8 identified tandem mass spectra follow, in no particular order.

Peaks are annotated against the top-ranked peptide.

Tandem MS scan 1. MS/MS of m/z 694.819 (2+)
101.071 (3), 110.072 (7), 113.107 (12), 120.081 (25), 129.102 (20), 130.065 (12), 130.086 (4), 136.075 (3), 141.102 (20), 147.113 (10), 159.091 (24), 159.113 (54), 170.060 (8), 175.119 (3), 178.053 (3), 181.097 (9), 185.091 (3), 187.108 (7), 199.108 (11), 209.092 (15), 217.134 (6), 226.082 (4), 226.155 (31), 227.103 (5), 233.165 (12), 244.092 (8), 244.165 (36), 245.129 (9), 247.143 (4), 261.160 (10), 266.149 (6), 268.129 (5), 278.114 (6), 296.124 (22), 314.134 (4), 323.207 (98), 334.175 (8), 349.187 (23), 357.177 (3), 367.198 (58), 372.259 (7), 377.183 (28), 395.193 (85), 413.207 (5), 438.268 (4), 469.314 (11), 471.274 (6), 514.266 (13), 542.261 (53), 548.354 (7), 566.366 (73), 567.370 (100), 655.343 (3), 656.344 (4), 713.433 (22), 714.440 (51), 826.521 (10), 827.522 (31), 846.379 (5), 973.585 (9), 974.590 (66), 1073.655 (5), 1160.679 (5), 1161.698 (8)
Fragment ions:
- 147.113: y1 +K
- 846.379: y7
- 244.092: b2 +QD
- 357.177: b3 +I
- 129.102: y1-H2O
- 130.086: y1-NH3
- 268.129: y5-NH3++
- 226.082: b2-H2O
- 101.071: a1
- 136.075: immonium Y
- 159.091: immonium W
Rank 1: QDIWMYYGNAK
Chance of being right: 90%
Modifications: none
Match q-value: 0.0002

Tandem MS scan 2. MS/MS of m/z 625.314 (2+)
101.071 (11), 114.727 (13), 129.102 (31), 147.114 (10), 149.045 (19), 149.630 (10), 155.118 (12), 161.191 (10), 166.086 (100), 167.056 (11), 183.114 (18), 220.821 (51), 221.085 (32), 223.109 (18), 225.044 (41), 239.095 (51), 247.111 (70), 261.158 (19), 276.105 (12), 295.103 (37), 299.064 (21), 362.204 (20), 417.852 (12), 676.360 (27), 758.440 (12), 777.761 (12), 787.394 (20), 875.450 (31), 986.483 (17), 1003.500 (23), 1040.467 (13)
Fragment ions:
- 147.114: y1 +K
- 261.158: y2 +N
- 362.204: y3 +T
- 676.360: y7
- 875.450: y9 +AQ
- 1003.500: y10 +Q
- 247.111: b2 +VM[+15.9949]
- 129.102: y1-H2O
- 787.394: y8-NH3
- 986.483: y10-NH3
- 183.114: b2-CH4SO
- 101.071: immonium Q
Rank 1: VM[+15.9949]QAQGSGLTNK
Chance of being right: 99%
Modifications: oxidation on M2
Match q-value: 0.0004

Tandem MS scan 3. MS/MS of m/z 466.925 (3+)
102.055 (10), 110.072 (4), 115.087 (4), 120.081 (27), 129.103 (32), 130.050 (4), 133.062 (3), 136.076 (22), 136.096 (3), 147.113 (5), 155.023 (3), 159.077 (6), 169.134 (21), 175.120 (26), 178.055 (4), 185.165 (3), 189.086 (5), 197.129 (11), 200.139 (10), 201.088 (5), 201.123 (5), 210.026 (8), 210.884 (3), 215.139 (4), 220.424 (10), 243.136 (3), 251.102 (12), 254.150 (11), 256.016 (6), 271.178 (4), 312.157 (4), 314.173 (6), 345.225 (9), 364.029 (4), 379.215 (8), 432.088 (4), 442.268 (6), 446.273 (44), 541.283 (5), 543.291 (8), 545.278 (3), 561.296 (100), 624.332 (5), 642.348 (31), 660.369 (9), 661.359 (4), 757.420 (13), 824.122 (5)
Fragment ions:
- 175.120: y1 +R
- 345.225: y3 +GL
- 446.273: y4 +T
- 561.296: y5 +D
- 660.369: y6 +V
- 757.420: y7 +P
- 379.215: y7++
- 200.139: b2 +AK
- 442.268: b4 +LE
- 642.348: b6 +AE
- 271.178: y2-NH3
- 543.291: y5-H2O
- 624.332: b6-H2O
- 159.077: TG internal
- 169.134: PV-CO internal
- 197.129: PV internal
- 201.088: EA internal
- 215.139: LE-CO internal
- 243.136: LE internal
- 312.157: PVD internal
- 314.173: LEA internal
- 102.055: immonium E
Rank 1: AKLEAEPVDTGLR
Chance of being right: 99%
Modifications: none
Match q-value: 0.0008

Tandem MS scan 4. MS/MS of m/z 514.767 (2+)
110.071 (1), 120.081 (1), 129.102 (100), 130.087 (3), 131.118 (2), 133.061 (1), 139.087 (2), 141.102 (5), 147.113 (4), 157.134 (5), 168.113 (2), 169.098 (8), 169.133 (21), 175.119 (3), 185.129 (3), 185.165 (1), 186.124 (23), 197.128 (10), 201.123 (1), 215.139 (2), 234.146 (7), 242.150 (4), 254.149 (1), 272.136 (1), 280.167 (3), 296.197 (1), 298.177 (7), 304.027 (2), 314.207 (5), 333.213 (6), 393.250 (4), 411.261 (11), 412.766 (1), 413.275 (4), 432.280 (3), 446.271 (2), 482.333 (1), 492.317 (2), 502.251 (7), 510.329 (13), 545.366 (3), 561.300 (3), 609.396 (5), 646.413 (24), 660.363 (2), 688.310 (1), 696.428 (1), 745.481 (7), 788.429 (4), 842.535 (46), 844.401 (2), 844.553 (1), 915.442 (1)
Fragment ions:
- 147.113: y1 +K
- 502.251: y4 +PEE
- 688.310: y6 +AD
- 844.401: y8 +GV
- 915.442: y9 +A
- 185.129: b2 +LA
- 242.150: b3 +G
- 129.102: y1-H2O
- 130.087: y1-NH3
- 157.134: a2
Rank 1: LAGVADPEEK
Chance of being right: 90%
Modifications: none
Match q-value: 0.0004

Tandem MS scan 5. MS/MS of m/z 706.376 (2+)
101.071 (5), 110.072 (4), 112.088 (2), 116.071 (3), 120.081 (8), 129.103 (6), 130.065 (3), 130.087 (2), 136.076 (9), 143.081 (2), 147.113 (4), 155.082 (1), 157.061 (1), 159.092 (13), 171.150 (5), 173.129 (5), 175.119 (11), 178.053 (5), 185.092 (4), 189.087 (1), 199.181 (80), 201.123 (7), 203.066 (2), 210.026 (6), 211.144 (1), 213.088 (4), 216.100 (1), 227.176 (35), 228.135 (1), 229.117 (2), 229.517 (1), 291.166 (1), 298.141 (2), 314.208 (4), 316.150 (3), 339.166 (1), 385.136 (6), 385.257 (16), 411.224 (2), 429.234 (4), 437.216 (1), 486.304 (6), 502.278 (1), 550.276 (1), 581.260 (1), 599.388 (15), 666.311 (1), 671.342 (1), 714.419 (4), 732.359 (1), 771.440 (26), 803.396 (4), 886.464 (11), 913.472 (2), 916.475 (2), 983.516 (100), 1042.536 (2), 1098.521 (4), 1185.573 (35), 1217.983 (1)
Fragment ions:
- 175.119: y1 +R
- 385.257: y3 +PL
- 486.304: y4 +T
- 599.388: y5 +L
- 714.419: y6 +D
- 771.440: y7 +G
- 886.464: y8 +D
- 983.516: y9 +P
- 1185.573: y11 +SD
- 227.176: b2 +LL
- 314.208: b3 +S
- 429.234: b4 +D
- 411.224: b4-H2O
- 199.181: a2
- 173.129: LS-CO internal
- 185.092: DP-CO internal
- 201.123: LS internal
- 203.066: SD internal
- 211.144: PL internal
- 213.088: DP internal
- 229.117: DL internal
- 298.141: LSD-H2O internal
- 316.150: LSD internal
- 385.136: DPDG internal
- 112.088: immonium R-NH3
Rank 1: LLSDPDGDLTPLR
Chance of being right: 99%
Modifications: none
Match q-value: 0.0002

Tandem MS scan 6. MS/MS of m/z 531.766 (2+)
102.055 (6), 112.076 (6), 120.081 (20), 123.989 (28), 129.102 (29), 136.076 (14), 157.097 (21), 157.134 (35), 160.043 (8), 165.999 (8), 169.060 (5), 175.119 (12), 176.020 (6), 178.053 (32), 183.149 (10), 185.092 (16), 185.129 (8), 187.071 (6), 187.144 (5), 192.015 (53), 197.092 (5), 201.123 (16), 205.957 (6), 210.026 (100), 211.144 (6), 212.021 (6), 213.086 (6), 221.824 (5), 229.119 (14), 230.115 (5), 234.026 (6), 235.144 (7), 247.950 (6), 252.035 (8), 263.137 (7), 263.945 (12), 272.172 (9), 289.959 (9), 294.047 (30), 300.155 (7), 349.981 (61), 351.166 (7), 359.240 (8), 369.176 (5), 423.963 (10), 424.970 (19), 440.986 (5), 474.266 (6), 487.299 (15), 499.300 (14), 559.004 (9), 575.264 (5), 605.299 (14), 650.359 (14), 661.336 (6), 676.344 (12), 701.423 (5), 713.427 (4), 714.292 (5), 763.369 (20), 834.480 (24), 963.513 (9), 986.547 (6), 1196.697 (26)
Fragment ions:
- 175.119: y1 +R
- 359.240: y3 +AL
- 474.266: y4 +D
- 676.344: y6 +AM
- 763.369: y7 +S
- 187.071: b2 +EG
- 300.155: b3 +L
- 169.060: b2-H2O
- 369.176: b4-H2O
- 102.055: a1
Rank 1: EGLSAMDALR
Chance of being right: 90%
Modifications: none
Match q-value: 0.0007

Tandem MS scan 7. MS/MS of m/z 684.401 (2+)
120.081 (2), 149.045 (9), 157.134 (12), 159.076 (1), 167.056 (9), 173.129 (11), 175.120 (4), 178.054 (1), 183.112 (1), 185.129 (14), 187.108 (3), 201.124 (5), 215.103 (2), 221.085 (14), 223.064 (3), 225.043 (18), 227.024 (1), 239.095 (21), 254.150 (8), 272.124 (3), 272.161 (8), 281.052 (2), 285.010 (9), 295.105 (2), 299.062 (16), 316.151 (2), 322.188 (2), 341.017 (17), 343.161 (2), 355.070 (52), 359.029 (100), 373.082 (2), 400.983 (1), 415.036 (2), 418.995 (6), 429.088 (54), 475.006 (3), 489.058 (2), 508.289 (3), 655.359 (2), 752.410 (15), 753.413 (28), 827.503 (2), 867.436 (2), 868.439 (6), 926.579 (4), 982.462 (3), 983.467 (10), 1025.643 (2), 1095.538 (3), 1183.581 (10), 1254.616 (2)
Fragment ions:
- 175.120: y1 +R
- 827.503: y7
- 926.579: y8 +V
- 1025.643: y9 +V
- 215.103: b2 +DV
- 272.124: b3 +G
- 343.161: b4 +A
- 187.108: a2
Rank 1: DVGAVVNAIQILR
Chance of being right: 90%
Modifications: none
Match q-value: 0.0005

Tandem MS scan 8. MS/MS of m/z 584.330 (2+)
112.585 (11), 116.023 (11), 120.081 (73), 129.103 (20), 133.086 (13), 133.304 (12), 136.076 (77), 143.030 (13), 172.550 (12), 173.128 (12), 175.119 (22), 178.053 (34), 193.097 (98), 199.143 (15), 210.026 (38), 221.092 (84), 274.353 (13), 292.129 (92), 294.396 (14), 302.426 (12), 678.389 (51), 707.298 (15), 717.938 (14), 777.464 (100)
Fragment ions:
- 175.119: y1 +R
- 678.389: y5
- 777.464: y6 +V
- 221.092: b2 +GY
- 292.129: b3 +A
- 193.097: a2
- 199.143: VV internal
- 136.076: immonium Y
Rank 1: GYAVVLNYLR
Chance of being right: 99%
Modifications: none
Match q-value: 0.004

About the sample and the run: The protein sample was treated with trypsin for digestion. The instrument in this experiment was Orbitrap Fusion. Where isotope peaks gave a fragment's charge, it was converted to its singly charged m/z.